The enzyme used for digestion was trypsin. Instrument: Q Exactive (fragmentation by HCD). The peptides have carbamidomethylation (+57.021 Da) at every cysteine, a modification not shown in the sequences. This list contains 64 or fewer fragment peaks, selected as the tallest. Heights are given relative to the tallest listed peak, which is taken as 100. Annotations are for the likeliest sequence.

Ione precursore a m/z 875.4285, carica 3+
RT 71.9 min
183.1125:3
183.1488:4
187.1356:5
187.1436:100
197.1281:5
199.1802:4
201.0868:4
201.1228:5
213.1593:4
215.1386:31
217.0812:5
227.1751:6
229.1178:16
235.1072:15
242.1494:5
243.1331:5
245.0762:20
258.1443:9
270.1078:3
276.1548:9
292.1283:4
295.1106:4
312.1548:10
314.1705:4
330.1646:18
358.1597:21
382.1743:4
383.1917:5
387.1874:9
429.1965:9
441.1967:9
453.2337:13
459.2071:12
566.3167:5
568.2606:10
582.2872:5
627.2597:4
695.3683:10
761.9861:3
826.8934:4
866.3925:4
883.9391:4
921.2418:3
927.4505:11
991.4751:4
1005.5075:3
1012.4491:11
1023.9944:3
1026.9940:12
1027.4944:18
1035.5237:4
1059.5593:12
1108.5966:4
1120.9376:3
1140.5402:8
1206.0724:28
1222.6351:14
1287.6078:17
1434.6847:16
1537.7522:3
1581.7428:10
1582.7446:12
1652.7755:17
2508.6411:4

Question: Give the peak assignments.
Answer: 276.1548 is y2 +EK, 568.2606 is y4 +YE, 1012.4491 is y8, 1140.5402 is y9 +K, 1287.6078 is y10 +F, 1434.6847 is y11 +F, 1581.7428 is y12 +F, 1652.7755 is y13 +A, 826.8934 is y13^2, 991.4751 is y16^2 +DTI, 1026.9940 is y17^2 +A, 215.1386 is b2 +TL, 330.1646 is b3 +D, 459.2071 is b4 +E, 258.1443 is y2-18, 387.1874 is y3-18, 197.1281 is b2-18, 312.1548 is b3-18, 441.1967 is b4-18, 187.1436 is a2, 183.1125 is internal-VT-18, 201.1228 is internal-VT, 217.0812 is internal-DT, 229.1178 is internal-LD, 243.1331 is internal-EL, 245.0762 is internal-DE, 314.1705 is internal-ELA, 358.1597 is internal-LDE, 429.1965 is internal-DELA, 1027.4944 is y17^2 M+1, 1582.7446 is y12 M+1

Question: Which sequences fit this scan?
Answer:
1. TLDELADTIAFFFKDVTEYEEK	very strong, 99%

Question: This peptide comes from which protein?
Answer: Glutamate--tRNA ligase (gltX, F4LWU9, Tepidanaerobacter acetatoxydans), residues 374 to 395.

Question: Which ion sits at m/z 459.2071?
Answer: At m/z 459.2071: b4, corresponding to the first 4 residues (TLDE), charge 1+.